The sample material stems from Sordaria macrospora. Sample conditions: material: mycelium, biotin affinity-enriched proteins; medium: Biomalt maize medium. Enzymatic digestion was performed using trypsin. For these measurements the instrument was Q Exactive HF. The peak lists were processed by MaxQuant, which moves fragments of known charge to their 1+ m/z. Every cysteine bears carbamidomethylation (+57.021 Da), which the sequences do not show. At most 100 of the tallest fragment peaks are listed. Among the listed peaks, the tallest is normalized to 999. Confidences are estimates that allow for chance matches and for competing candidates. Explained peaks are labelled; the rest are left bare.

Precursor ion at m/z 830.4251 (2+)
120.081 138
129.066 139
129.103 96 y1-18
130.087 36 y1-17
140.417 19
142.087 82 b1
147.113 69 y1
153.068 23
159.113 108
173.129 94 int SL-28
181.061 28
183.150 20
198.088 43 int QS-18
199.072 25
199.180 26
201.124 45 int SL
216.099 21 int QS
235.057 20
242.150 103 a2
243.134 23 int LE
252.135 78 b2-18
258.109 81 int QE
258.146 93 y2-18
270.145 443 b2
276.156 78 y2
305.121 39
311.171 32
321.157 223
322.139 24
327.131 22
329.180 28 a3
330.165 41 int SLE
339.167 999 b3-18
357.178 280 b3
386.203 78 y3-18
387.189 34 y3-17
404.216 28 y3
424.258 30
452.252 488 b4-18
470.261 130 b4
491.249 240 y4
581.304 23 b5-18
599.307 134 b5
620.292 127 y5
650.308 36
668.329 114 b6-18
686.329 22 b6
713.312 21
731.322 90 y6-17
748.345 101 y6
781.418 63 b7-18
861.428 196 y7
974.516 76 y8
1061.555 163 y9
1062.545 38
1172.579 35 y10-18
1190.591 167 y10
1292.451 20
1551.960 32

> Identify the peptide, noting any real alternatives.
#1 (fo)-IQSLESLLQESQEK - 0.90

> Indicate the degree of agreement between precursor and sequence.
-0.4 ppm, based on a calculated m/z of 830.4254.

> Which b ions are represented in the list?
b1, b2, b3, b4, b5 and b6.

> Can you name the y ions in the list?
y1, y2, y3, y4, y5, y6, y7, y8, y9 and y10.